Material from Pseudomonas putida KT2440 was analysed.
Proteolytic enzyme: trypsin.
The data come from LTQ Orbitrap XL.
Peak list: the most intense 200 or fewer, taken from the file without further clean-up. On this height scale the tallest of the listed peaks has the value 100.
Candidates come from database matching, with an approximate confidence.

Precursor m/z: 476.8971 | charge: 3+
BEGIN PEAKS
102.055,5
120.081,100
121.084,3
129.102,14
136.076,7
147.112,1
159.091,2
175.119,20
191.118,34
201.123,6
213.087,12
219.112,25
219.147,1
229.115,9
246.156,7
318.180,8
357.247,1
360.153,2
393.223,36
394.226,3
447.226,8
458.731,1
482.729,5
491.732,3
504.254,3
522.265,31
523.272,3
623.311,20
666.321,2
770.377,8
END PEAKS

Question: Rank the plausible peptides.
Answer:
- AFVEPDFTEFAR, 0.99

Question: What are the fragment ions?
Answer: 120.081: imm(F); 393.223: y3; 191.118: a2; 522.265: y4; 219.112: b2; 175.119: y1; 623.311: y5; 213.087: int PD; 318.180: b3; 447.226: b4; 770.377: y6; 246.156: y2; 482.729: y8-H2O++; 102.055: imm(E); 121.084: imm(F) isotope; 491.732: y8++; 523.272: y4 isotope; 504.254: y4-H2O; 394.226: y3 isotope; 360.153: int PDF

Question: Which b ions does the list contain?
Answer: b2, b3 and b4.